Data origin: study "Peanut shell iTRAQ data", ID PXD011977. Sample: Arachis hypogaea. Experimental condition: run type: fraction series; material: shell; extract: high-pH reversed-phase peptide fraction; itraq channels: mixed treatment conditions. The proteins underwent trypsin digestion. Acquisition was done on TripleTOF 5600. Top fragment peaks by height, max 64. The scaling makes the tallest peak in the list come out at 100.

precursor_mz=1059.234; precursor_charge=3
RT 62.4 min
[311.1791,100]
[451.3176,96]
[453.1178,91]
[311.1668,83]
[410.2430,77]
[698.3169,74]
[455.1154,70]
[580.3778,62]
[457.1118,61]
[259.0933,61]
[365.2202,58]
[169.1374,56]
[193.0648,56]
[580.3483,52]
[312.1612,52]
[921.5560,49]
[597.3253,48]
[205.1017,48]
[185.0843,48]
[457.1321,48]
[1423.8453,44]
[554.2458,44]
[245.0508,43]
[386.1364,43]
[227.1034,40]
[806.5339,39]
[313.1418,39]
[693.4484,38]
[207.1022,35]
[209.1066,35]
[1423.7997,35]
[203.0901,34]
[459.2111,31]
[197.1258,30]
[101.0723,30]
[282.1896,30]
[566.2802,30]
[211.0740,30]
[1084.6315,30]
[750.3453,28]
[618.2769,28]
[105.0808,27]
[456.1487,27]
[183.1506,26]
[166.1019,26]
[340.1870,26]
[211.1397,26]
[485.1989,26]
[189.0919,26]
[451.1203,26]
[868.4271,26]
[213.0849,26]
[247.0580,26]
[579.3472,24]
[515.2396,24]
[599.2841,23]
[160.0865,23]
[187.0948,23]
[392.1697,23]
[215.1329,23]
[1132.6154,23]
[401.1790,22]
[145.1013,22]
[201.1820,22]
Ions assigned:
| m/z | ion |
|---|---|
| 451.3176 | y1 +K(+304.21) |
| 693.4484 | y3 +IE |
| 806.5339 | y4 +L |
| 921.5560 | y5 +D |
| 1084.6315 | y6 +Y |
| 1423.7997 | y9 +PEI |
| 386.1364 | b3 +(+42.01)-MDP |
| 485.1989 | b4 +V |
| 698.3169 | b6 +NV |
Best match: (+42.01)-MDPVNVWGNTPLATVDPEIYDLIEK(+304.21)
ID confidence: 90%
Modifications: acetylation on the N-terminus and an iTRAQ 8-plex tag on K25
Molecular formula: C137[13C]7H223N32[15N]O45S
Bond coverage: 9 of 24
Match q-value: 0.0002
Observed mass: 3174.680 Da
Stretches of unproven order: M1-P3, N5-V6, W7-D16, P17-I19, I23-E24